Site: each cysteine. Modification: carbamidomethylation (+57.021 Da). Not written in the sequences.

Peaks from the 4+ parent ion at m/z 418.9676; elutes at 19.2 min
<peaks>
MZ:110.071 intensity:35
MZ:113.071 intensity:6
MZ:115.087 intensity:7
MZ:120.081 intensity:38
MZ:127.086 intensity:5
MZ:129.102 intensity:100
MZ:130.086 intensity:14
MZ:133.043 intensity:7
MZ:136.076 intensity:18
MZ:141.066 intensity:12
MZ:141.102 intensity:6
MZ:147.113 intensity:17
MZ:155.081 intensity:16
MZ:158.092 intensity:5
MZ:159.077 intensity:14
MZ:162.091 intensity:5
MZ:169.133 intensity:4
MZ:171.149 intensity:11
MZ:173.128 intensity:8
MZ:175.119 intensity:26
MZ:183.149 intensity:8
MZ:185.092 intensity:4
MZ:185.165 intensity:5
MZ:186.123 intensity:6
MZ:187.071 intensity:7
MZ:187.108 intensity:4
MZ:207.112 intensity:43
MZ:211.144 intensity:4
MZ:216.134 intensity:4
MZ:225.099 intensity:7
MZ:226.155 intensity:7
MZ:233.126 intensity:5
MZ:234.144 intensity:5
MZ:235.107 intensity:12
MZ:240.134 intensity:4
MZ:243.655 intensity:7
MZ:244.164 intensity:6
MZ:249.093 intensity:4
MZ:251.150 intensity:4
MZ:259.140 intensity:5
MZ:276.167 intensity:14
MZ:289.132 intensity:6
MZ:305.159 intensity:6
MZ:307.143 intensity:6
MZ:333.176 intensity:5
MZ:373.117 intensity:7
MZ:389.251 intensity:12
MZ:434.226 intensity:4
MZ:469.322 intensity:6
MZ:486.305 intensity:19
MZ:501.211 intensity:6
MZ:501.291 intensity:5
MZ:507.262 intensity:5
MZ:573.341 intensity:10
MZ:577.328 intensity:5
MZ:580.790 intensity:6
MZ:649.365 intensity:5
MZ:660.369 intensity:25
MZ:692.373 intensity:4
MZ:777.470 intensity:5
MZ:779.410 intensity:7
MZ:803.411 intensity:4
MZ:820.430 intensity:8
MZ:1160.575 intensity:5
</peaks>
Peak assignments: y1 175.119, y2 276.167, y3 389.251, y4 486.305, y4²⁺ 243.655, y5 573.341, y6 660.369, y10 1160.575, y10²⁺ 580.790, y1-NH3 158.092, y2-NH3 259.140, y3-H2O²⁺ 186.123, a2 169.133, a3 226.155, int. PDC 373.117, int. KPDC 501.211, immonium C(cam) 133.043
Putative IDs: {"VPGMKPDCKSSPITR": "99%"}
PTMs: only the fixed ones
Formula: C70H121N21O22S2
Mass error: -1.4 ppm
Share of listed intensity explained: 25%
Stretches of unproven order: V1-K5, P6-K9

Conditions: Recorded for this sample: run type: standard. Fragmented using HCD. Sample: chemically synthesised peptides.